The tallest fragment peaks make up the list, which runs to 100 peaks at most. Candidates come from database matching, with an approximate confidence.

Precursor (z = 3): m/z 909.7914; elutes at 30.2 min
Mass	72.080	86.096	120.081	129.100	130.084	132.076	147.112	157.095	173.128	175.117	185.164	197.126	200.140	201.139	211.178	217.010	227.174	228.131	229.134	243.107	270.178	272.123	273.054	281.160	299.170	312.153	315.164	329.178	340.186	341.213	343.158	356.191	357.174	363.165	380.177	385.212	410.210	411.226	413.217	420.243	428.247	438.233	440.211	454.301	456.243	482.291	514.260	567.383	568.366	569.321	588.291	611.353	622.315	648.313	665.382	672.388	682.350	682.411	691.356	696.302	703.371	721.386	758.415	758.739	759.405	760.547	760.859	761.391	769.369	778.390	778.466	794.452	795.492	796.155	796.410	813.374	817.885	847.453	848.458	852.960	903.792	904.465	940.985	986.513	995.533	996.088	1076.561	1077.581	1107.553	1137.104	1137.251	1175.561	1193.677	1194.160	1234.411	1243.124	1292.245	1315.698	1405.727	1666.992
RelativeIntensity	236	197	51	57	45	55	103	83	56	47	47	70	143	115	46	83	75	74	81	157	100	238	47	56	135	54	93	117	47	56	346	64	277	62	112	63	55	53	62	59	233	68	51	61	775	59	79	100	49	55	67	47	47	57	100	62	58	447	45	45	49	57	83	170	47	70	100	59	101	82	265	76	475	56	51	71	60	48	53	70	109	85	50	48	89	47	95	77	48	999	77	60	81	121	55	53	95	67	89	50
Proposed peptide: NQIASPSKDYAFN(+0.98)TLTQLEMDLVK 0.55
Ion assignments:
y1+ 147.112
y7+ 847.453
y9+ 1076.561
y12+ 1405.727
y12++ 703.371
y19++ 1107.553
y22++ 1243.124
b2+ 243.107
b3+ 356.191
b5+ 514.260
b11+ 1175.561
b11++ 588.291
y1-H2O+ 129.100
y1-NH3+ 130.084
y4-NH3++ 229.134
b4-NH3+ 410.210
b14-H2O++ 760.859
b15-NH3++ 817.885
precursor-H2O+++ 903.792
imm(V) 72.080
imm(L/I) 86.096
imm(F) 120.081

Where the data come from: Sample source (organism): Equus caballus. Protease for the digest: trypsin. The spectra were recorded with CID fragmentation.